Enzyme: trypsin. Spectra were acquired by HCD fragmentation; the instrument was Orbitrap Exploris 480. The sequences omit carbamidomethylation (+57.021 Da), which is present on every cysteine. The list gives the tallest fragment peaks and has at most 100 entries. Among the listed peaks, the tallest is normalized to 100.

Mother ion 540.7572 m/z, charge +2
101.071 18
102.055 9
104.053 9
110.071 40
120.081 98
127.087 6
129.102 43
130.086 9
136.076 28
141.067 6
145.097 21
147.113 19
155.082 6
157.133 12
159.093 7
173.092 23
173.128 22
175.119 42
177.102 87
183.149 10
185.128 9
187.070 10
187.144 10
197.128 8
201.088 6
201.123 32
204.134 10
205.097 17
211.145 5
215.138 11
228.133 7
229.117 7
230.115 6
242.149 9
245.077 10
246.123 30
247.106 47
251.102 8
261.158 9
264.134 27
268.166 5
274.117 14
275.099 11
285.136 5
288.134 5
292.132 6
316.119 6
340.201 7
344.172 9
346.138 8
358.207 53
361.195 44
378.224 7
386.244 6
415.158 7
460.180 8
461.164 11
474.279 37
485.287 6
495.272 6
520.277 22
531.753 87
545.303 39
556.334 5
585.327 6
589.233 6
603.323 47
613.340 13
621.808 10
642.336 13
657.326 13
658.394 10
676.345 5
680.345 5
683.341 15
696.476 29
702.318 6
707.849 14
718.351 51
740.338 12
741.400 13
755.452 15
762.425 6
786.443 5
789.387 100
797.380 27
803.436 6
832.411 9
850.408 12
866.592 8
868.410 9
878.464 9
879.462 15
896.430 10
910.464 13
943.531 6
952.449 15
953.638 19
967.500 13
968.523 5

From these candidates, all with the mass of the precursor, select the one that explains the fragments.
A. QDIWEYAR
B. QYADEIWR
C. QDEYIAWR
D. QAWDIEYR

QYADEIWR, option B.

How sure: 0.99
Peak identities: 789.387 y6, 531.753 p-H2O^2, 718.351 y5, 603.323 y4, 361.195 y2, 175.119 y1, 474.279 y3, 136.076 immonium Y, 264.134 a2, 101.071 a1, 952.449 y7, 274.117 b2-H2O, 275.099 b2-NH3, 461.164 b4-NH3, 102.055 immonium E, 344.172 y2-NH3, 460.180 b4-H2O, 346.138 b3-NH3, 159.093 immonium W, 292.132 b2
Looks chimeric with: GFTATDFHVFHPGGK/3 at m/z 539.93, with 147.113 y1, 204.134 y2, 205.097 b2, 358.207 y4, 642.336 y6, 741.400 y7, 878.464 y8